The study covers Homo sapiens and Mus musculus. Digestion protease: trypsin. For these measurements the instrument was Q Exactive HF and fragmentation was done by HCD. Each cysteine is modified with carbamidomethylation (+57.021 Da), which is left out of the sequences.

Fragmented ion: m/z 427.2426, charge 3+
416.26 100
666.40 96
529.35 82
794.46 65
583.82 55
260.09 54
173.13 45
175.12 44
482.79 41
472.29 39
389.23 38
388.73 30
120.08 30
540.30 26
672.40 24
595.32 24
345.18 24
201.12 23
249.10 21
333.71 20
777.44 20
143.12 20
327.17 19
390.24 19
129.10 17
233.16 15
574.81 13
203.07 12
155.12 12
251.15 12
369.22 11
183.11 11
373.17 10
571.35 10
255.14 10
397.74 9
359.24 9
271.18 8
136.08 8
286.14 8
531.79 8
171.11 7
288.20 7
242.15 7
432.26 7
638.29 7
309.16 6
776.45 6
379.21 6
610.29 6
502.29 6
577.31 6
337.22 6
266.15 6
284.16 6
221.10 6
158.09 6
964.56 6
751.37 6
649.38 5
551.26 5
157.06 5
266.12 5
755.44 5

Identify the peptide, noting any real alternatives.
{"ISDGIQHLGALR": 0.99}

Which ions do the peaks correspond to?
mz,ion
175.12,y1
288.20,y2
359.24,y3
416.26,y4
529.35,y5
666.40,y6
333.71,y6 2+
794.46,y7
397.74,y7 2+
964.56,y9
482.79,y9 2+
540.30,y10 2+
583.82,y11 2+
201.12,b2
373.17,b4
751.37,b7
158.09,y1-NH3
271.18,y2-NH3
649.38,y6-NH3
777.44,y7-NH3
389.23,y7-NH3 2+
531.79,y10-NH3 2+
574.81,y11-H2O 2+
183.11,b2-H2O
173.13,a2
345.18,a4
143.12,internal GI-CO
171.11,internal GI
203.07,internal SD
242.15,internal IQ
251.15,internal HL
260.09,internal SDG
266.12,internal QH
286.14,internal DGI
379.21,internal IQH

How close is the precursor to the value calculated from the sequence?
theoretical_mz=427.2421; error=+1.2 ppm.